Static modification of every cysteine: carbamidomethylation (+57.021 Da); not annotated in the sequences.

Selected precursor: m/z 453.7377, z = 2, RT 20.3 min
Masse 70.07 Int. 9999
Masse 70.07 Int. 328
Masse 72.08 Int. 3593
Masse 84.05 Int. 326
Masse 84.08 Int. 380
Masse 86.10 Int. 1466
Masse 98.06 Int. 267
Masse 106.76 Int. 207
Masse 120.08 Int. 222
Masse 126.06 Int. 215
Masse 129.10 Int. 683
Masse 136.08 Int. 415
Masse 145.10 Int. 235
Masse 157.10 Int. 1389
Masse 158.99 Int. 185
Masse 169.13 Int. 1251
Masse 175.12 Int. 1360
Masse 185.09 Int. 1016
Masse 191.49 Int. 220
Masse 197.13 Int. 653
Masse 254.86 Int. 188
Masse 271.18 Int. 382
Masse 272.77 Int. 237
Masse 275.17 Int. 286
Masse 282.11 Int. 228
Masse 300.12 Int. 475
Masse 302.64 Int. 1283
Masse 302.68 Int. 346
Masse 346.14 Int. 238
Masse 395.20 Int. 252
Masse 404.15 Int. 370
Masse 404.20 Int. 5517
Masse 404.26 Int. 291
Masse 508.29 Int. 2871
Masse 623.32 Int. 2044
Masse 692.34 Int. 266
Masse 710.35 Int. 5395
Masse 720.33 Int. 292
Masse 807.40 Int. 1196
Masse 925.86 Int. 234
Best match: VPSDGYLR [99%]
Modified residues: none
Theoretical neutral mass: 905.4607 Da
Error: +0.2 ppm
Cleavages seen: 5 of 7
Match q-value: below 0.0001
Source protein: Ornithine aminotransferase (EmuJ_001032200, U6I0U1)
Residues: 212-219
Organism: Echinococcus multilocularis
Precursor neutral mass: 905.461 Da
Order not shown by the fragments: G5-L7
Assigned peaks:
| m/z | ion |
|---|---|
| 175.12 | y1+ |
| 508.29 | y4+ |
| 623.32 | y5+ |
| 710.35 | y6+ |
| 807.40 | y7+ |
| 404.20 | y7++ |
| 197.13 | b2+ |
| 271.18 | y2-NH3+ |
| 692.34 | y6-H2O+ |
| 395.20 | y7-H2O++ |
| 169.13 | a2+ |
| 157.10 | internal-PS-CO |
| 185.09 | internal-PS |
| 282.11 | internal-PSD-H2O |
| 300.12 | internal-PSD |
| 70.07 | Imm-P |
| 72.08 | Imm-V |
| 86.10 | Imm-L/I |
| 136.08 | Imm-Y |

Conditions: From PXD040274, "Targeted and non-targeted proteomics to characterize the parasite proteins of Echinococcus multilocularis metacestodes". The analysed material came from Echinococcus multilocularis. The sample: material: metacestode vesicle tissue; method: nanoLC C18, Q Exactive, data-dependent label-free. Enzyme used for proteolysis: trypsin. How were the ions fragmented? By HCD.